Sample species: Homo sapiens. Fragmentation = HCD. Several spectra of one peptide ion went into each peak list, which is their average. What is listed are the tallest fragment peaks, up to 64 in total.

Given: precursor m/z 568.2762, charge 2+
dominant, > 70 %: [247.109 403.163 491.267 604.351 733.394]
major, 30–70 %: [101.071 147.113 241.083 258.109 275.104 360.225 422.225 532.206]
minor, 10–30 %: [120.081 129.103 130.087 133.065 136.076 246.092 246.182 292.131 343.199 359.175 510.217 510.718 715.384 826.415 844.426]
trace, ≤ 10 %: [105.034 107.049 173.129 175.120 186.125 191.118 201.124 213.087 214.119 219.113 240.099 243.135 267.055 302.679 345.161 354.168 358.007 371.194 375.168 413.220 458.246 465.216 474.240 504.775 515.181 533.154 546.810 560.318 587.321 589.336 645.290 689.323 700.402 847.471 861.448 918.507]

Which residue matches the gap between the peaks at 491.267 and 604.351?
Gap of 113.084 observed, consistent with residue mass 113.084 for leucine or isoleucine (L/I).

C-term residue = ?
K, lysine.

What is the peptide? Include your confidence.
E[Glu->pyro-Glu]YQELMNVK, probability 99%

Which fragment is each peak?
491.267 y4, 403.163 b3, 247.109 a2, 733.394 y6, 604.351 y5, 360.225 y3, 532.206 b4, 258.109 QE internal, 147.113 y1, 275.104 b2, 422.225 y7-H2O++, 101.071 imm. Q, 246.182 y2, 136.076 imm. Y, 844.426 y7-NH3, 292.131 YQ internal, 130.087 y1-NH3, 129.103 y1-H2O, 246.092 MN internal, 715.384 y6-H2O, 343.199 y3-NH3, 359.175 LMN internal, 515.181 b4-NH3, 186.125 NV-CO internal, 375.168 a3, 645.290 b5, 861.448 y7, 240.099 QE-H2O internal, 587.321 y5-NH3, 474.240 y4-NH3, 345.161 MNV internal, 214.119 NV internal, 243.135 EL internal, 458.246 LMNV internal, 371.194 QEL internal, 302.679 y5++

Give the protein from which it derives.
Keratin, type II cytoskeletal 6A (KRT6A, P02538), residues 447 to 455; the same sequence is also encoded elsewhere (other genes: 3).

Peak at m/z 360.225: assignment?
m/z 360.225, ion y3, the last 3 residues (NVK), charge 1+.

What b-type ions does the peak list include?
b2, b3, b4 and b5.

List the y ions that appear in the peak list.
y1, y2, y3, y4, y5, y6 and y7.